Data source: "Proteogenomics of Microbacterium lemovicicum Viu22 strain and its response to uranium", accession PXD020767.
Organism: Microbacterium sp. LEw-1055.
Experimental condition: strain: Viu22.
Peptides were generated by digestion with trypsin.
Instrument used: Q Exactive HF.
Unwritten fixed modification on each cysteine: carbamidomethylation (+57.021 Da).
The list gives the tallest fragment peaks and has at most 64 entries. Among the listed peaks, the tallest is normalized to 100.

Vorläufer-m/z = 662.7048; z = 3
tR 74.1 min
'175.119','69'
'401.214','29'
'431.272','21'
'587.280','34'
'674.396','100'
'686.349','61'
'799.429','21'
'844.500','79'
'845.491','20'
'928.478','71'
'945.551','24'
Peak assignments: 175.119 y1 | 431.272 y4 | 674.396 y7 | 844.500 y9 | 945.551 y10 | 587.280 b5 | 686.349 b6 | 799.429 b7 | 928.478 b8
ID: SRVDEVIELTGIGSVAGKR
Confidence in the match: confident
Formula: C84H148N26O29; Precursor error: +1.0 ppm; Measured neutral mass: 1985.093 Da; Residues the ladder does not order: S1-E5, G11-I12, G13-V15, A16-K18